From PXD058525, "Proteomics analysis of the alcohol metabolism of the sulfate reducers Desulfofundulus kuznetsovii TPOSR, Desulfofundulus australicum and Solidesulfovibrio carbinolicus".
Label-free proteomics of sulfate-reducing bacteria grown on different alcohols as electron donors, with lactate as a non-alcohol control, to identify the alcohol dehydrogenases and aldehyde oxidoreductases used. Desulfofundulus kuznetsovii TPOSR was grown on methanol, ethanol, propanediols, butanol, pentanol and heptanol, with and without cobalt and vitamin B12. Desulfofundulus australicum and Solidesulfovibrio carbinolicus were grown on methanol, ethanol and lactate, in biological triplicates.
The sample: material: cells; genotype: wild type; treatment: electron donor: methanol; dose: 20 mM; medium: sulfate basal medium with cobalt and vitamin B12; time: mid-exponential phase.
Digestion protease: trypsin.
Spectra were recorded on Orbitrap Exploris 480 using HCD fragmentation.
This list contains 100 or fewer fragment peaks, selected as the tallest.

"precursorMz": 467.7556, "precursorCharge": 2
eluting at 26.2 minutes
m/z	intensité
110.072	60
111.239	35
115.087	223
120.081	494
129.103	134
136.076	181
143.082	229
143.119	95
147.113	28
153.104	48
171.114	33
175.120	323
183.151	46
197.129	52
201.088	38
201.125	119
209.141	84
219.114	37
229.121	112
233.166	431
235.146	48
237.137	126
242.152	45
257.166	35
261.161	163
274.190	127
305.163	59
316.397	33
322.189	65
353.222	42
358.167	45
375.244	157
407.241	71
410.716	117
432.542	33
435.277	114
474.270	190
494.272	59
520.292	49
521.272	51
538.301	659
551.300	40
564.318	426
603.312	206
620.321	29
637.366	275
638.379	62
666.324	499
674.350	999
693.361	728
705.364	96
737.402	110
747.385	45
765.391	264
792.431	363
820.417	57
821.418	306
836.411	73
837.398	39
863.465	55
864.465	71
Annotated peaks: 175.120 y_1 +R; 322.189 y_2 +F; 435.277 y_3 +I; 564.318 y_4 +E; 693.361 y_5 +E; 792.431 y_6 +V; 863.465 y_7 +A; 143.082 b_2 +AA; 242.152 b_3 +V; 305.163 y_2-NH3; 115.087 a_2; 120.081 F immonium
Plausible peptides: {"AAVEEIFR": "firm"}
Formula: C42H67N11O13; Monoisotopic mass: 933.4920 Da; Precursor mass error: +5.0 ppm; Explained intensity: 32%; Bond coverage: 7 of 7; Precursor neutral mass: 933.497 Da
Another precursor seems to contribute: HVGLSGDVVYTVR/3 at m/z 467.92, with 237.137 b_2; 274.190 y_2; 407.241 b_4; 494.272 b_5; 538.301 y_4; 551.300 b_6; 637.366 y_5; 666.324 b_7; 765.391 b_8; 864.465 b_9